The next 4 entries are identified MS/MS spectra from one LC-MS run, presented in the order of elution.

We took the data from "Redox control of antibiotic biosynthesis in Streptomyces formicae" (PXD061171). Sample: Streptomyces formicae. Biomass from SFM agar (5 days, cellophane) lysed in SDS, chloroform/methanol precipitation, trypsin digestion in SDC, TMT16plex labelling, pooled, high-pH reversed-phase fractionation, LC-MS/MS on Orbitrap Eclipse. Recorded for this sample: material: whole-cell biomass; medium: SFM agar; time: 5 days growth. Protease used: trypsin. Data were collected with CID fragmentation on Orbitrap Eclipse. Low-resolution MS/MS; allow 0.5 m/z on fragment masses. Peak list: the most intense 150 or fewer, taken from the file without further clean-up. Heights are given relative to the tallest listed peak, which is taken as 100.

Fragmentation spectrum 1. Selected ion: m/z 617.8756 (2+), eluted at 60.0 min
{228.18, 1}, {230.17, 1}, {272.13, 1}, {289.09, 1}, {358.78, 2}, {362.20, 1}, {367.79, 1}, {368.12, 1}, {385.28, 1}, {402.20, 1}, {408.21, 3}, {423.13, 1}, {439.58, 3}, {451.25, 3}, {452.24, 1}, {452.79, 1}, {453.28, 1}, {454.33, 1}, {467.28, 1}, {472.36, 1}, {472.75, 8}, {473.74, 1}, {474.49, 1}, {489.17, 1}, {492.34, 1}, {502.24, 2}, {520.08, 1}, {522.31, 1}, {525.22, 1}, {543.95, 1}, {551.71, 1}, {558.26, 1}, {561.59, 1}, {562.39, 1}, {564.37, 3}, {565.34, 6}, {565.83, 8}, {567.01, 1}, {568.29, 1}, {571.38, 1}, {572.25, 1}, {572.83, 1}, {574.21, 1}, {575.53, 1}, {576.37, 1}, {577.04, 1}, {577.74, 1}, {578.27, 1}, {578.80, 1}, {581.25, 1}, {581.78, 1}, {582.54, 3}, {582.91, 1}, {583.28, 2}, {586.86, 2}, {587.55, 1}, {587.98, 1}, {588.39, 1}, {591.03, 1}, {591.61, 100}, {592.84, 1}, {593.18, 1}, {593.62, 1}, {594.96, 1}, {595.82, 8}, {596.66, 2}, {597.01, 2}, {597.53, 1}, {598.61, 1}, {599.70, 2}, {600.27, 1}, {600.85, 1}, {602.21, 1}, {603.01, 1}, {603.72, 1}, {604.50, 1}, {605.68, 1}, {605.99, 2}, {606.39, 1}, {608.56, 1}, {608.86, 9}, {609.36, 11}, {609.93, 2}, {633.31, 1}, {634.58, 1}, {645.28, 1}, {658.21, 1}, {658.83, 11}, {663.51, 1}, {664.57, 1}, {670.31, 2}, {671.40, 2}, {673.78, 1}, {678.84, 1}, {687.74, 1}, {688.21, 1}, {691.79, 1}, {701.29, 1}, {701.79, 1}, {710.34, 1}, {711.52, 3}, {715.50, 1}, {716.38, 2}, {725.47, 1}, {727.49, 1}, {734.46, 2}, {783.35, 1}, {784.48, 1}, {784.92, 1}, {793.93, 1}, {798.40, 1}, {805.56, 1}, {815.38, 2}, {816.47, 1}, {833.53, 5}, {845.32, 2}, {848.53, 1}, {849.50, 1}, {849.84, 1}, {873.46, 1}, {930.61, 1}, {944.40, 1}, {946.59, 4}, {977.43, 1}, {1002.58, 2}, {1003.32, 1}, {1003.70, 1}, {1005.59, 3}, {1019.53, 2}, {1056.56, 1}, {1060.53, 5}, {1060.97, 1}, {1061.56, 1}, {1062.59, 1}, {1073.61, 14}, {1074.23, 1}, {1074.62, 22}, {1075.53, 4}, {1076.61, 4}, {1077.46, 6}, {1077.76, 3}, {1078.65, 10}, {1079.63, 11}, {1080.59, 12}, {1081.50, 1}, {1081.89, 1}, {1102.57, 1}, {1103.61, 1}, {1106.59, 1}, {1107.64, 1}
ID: [TMTpro]-GGTLTVLNR
Reliability: good, 90%
Mods: a TMTpro tag on the N-terminus; Theoretical neutral mass: 1233.7366 Da; Share of listed intensity explained: 8%; Protein match: Solute-binding protein family 5 domain-containing protein (KY5_5282, A0A291QES0)
What each peak is: 608.86 p-H2O++, 716.38 b5-H2O, 734.46 b5, 815.38 b6-H2O, 816.47 b6-H2O isotope, 833.53 b6, 946.59 b7, 1060.53 b8

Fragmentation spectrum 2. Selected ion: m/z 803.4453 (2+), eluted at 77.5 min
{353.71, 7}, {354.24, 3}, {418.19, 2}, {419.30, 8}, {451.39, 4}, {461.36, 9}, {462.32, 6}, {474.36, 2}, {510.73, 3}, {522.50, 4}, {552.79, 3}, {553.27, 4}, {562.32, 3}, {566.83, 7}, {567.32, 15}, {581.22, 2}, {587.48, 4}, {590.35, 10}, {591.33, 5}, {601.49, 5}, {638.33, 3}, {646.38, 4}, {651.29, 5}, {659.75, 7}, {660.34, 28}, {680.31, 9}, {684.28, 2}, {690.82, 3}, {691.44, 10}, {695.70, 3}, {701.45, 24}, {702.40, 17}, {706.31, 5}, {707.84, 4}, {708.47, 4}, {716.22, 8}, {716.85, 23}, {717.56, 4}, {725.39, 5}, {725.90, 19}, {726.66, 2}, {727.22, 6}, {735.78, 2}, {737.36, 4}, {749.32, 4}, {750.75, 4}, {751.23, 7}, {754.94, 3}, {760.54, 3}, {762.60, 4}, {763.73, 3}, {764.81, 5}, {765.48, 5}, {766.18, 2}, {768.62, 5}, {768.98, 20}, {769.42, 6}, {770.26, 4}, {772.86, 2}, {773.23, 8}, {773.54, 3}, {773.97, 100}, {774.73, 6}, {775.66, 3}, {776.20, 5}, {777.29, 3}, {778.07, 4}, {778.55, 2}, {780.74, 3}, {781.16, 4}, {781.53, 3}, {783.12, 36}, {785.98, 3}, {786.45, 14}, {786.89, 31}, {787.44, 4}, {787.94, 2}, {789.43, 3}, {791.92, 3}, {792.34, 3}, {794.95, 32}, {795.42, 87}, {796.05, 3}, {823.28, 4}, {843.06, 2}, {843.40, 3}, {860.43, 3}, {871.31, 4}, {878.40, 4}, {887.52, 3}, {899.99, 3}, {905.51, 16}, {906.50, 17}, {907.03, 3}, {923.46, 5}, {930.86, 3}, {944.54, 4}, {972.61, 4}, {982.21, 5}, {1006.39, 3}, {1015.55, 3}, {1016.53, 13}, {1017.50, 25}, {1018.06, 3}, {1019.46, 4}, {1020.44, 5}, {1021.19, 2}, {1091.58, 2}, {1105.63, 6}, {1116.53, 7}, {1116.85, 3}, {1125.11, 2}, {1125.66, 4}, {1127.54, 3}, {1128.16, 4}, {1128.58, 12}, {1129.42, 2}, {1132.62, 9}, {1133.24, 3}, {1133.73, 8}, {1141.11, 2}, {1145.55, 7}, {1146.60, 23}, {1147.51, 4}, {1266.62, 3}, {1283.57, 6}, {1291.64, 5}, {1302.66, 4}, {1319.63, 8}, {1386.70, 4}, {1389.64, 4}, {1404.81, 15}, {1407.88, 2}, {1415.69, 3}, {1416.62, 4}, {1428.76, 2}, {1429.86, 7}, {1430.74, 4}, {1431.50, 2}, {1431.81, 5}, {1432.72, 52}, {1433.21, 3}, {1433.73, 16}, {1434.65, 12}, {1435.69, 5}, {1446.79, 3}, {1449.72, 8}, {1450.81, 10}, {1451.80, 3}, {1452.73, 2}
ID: [TMTpro]-REWENIWLR
Reliability: good, 90%
Mods: a TMTpro tag on the N-terminus; Theoretical neutral mass: 1604.8748 Da; Share of listed intensity explained: 18%
What each peak is: 461.36 b1, 474.36 y3, 587.48 y4, 590.35 b2, 591.33 b2 isotope, 701.45 y5, 795.42 p-NH3++, 887.52 b4-H2O, 905.51 b4, 1016.53 y7, 1019.46 b5, 1127.54 y8-H2O, 1128.58 y8-NH3, 1129.42 y8-NH3 isotope, 1132.62 b6, 1145.55 y8, 1431.81 b8

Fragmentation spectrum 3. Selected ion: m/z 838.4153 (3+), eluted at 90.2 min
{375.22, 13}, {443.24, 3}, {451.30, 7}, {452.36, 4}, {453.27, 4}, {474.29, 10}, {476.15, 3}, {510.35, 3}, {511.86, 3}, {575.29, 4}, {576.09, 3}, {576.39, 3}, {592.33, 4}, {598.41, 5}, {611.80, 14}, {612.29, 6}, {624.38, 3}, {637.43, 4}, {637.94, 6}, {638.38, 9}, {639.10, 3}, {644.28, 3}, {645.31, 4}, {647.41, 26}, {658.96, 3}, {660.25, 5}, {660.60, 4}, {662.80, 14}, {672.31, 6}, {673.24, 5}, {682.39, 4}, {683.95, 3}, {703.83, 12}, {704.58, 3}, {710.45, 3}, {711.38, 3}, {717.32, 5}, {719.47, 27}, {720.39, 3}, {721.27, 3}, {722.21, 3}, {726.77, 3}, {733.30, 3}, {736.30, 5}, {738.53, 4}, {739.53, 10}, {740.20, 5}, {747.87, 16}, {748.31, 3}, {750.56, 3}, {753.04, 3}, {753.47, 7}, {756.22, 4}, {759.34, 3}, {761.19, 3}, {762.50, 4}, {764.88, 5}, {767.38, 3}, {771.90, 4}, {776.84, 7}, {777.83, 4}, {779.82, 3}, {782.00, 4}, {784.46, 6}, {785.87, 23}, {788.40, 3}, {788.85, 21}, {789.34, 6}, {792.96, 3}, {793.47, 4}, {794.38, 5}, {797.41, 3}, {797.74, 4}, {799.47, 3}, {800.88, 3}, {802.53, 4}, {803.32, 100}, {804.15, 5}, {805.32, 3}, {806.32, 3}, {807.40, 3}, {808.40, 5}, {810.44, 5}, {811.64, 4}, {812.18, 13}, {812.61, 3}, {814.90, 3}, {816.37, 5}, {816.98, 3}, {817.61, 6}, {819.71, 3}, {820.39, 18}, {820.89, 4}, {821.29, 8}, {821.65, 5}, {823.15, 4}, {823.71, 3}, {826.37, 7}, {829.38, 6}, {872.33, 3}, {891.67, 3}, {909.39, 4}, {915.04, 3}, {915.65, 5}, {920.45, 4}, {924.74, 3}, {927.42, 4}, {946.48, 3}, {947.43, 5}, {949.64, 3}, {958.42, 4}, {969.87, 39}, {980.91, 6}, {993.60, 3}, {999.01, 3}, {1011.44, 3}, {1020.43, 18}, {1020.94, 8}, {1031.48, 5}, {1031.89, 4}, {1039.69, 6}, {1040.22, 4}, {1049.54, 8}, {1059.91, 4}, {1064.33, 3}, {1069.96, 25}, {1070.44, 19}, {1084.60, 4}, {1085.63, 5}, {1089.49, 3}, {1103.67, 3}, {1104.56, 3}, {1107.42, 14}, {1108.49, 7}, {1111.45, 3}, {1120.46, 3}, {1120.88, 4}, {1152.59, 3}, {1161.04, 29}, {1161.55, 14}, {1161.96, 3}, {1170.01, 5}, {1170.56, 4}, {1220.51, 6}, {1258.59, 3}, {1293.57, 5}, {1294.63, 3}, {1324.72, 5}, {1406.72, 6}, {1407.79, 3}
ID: [TMTpro]-VVGDSM[Oxidation]IEAAIC[Carbamidomethyl]DGDWVTVR
Reliability: good, 90%
Mods: a TMTpro tag on the N-terminus, oxidation on M6 and carbamidomethylation on C12; Theoretical neutral mass: 2512.2263 Da; Share of listed intensity explained: 31%; Protein match: LexA repressor (lexA, A0ABY3WJ14)
What each peak is: 375.22 y3, 474.29 y4, 611.80 b9++, 638.38 b10-H2O++, 647.41 b10++ or a4, 703.83 b11++, 762.50 b5, 803.32 y14++, 909.39 b6, 947.43 y8, 1020.43 b16++, 1069.96 b17++, 1107.42 y9, 1108.49 y9 isotope, 1161.04 b19-H2O++, 1220.51 y10, 1293.57 b10, 1294.63 b10 isotope, 1406.72 b11, 1407.79 b11 isotope

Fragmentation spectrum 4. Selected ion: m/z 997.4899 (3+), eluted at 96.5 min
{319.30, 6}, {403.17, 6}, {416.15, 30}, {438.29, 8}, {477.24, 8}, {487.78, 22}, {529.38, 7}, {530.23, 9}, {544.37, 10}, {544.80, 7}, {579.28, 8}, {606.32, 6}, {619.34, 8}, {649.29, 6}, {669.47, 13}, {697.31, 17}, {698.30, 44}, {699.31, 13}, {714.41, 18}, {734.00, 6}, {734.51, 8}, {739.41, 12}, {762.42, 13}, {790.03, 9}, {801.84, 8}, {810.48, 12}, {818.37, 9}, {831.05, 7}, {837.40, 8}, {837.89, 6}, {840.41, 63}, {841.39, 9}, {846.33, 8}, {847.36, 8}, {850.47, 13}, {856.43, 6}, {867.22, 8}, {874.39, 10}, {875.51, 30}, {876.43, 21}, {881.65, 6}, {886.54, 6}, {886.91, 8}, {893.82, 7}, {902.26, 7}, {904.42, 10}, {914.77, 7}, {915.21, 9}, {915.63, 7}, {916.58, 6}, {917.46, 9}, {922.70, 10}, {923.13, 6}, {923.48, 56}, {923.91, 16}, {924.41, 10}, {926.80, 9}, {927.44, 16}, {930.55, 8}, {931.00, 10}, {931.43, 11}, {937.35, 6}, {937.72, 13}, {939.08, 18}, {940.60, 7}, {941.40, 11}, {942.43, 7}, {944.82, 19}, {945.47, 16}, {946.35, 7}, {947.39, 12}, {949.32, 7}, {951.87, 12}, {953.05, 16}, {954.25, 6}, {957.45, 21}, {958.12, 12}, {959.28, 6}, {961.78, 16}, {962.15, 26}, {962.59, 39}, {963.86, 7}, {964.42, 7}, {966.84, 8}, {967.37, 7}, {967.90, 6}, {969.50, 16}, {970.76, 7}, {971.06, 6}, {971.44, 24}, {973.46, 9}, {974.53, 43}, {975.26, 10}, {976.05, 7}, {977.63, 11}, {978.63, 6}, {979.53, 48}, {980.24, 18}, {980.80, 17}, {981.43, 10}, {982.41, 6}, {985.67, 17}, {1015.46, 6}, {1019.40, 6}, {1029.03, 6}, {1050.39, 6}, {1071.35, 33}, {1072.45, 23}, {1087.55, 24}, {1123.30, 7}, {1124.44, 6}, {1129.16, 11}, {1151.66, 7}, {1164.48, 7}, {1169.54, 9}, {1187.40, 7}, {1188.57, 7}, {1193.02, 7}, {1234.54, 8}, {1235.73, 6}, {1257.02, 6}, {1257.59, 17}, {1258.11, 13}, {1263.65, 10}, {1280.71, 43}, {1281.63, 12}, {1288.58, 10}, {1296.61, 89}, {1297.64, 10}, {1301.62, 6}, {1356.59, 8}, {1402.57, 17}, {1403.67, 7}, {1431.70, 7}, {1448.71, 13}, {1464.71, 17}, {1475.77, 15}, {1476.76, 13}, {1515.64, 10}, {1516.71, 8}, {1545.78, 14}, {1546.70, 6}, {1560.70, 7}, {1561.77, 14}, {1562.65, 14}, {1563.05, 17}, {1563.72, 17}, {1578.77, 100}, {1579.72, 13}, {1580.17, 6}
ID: [TMTpro]-GGDDILVLC[Carbamidomethyl]EVLNTDMTPHESNTR
Reliability: good, 90%
Mods: a TMTpro tag on the N-terminus and carbamidomethylation on C9; Theoretical neutral mass: 2989.4446 Da; Share of listed intensity explained: 18%; Protein match: Glutamine synthetase (KY5_2206, A0A291Q710)
What each peak is: 477.24 y4, 606.32 y5, 649.29 b4, 762.42 b5, 840.41 y7, 841.39 y7 isotope, 875.51 b6, 876.43 b6 isotope, 941.40 y8, 942.43 y8 isotope, 974.53 b7, 1072.45 y9, 1087.55 b8, 1257.59 b20++, 1288.58 y11, 1402.57 y12, 1403.67 y12 isotope, 1475.77 b11, 1476.76 b11 isotope, 1515.64 y13, 1516.71 y13 isotope